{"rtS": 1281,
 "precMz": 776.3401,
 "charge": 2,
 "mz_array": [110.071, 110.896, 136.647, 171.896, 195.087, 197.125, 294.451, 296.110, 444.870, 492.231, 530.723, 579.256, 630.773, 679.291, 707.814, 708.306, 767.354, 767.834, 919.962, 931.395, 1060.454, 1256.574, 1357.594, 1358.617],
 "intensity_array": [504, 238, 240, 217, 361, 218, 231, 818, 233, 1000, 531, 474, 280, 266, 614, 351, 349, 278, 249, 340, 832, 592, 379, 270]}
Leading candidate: HGPHESSAQEPVC[Methylthio]K
Match probability: 99%
Next best: n/a
Share of listed intensity explained: 74%
Backbone bonds with an ion: 7 of 13
Source protein: Golgin B1 (Golgb1, G3V6A8)
Observed mass: 1550.666 Da
Residues the ladder does not order: H4-Q9, C13-K14
Annotation: 110.071: immonium H, 195.087: b(2), 296.110: y(2), 492.231: y(4), 530.723: b(10)++, 579.256: b(11)++, 630.773: y(11)++, 679.291: y(12)++, 707.814: y(13)++, 767.834: precursor-NH3++, 931.395: b(9), 1060.454: b(10), 1256.574: b(12), 1357.594: y(12)

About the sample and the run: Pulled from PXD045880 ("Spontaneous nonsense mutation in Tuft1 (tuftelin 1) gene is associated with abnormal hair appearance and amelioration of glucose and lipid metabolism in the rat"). Organism: Rattus norvegicus. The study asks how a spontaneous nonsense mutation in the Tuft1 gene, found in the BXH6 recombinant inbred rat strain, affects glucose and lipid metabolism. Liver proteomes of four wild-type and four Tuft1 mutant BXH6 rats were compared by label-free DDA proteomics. Sample details: strain: BXH6 recombinant inbred; material: liver; genotype: Tuft1 nonsense mutant. Proteolytic enzyme: trypsin. Instrument: Orbitrap Exploris 480; fragmentation: HCD.